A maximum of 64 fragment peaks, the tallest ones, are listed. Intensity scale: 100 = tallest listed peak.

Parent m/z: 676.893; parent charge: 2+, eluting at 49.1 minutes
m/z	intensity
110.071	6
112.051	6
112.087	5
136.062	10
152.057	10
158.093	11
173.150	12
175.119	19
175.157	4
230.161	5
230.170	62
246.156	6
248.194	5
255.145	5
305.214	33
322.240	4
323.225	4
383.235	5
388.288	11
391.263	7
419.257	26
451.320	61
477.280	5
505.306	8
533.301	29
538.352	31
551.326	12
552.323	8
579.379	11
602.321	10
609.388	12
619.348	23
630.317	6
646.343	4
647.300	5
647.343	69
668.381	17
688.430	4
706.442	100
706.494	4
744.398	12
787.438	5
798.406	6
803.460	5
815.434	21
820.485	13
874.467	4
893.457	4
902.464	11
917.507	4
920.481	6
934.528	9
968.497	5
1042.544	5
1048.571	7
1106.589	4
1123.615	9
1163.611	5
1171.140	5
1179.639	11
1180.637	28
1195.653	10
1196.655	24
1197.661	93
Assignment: (tmtpro)-NNNPASK(tmtpro), 99%
Mods: a TMTpro tag on the N-terminus and a TMTpro tag on K7
Monoisotopic mass: 1351.7705 Da
Matched intensity: 53%
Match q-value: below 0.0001
Stretches of unproven order: none
Ions assigned:
| m/z | ion |
|---|---|
| 305.214 | tag ion |
| 391.263 | a1 |
| 419.257 | b1 |
| 451.320 | y1 |
| 505.306 | a2 |
| 533.301 | b2 |
| 538.352 | y2 |
| 609.388 | y3 |
| 619.348 | a3 |
| 630.317 | b3-NH3 |
| 647.343 | b3 |
| 668.381 | precursor-NH3²⁺ |
| 688.430 | y4-H2O |
| 706.442 | y4 |
| 744.398 | b4 |
| 787.438 | a5 |
| 798.406 | b5-NH3 |
| 803.460 | y5-NH3 |
| 815.434 | b5 |
| 820.485 | y5 |
| 874.467 | a6 |
| 902.464 | b6 |
| 917.507 | y6-NH3 |
| 934.528 | y6 |

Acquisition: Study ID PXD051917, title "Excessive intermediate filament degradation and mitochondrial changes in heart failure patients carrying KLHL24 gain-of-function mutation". The sample under study is from Homo sapiens. Digested with trypsin. Spectra were acquired by HCD fragmentation; the instrument was Orbitrap Exploris 480.